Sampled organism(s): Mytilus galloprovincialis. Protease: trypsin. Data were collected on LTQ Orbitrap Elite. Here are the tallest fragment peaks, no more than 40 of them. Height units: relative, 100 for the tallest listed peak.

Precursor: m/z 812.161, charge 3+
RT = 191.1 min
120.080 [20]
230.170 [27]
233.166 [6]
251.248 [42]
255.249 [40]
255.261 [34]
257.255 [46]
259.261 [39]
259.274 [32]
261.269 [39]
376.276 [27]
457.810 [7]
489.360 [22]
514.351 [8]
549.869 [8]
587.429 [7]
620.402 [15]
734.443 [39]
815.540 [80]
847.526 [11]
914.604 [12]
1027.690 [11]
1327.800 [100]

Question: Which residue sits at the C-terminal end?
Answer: Lysine, K.

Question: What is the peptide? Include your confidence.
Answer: {"[TMT6plex]-K[TMT6plex]LDVLANDLFINMLK[TMT6plex]": "firm"}

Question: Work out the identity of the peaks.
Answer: immonium F (120.080); cleaved tag (230.170); y1 (376.276); b4(2+) (457.810); y2 (489.360); b5(2+) (514.351); b6(2+) (549.869); b1 (587.429); y3 (620.402); y4 (734.443); b3 (815.540); y5 (847.526); b4 (914.604); b5 (1027.690); b8 (1327.800)

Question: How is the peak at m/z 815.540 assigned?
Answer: The peak at m/z 815.540 belongs to b3, i.e. the first 3 residues (KLD), charge 1+.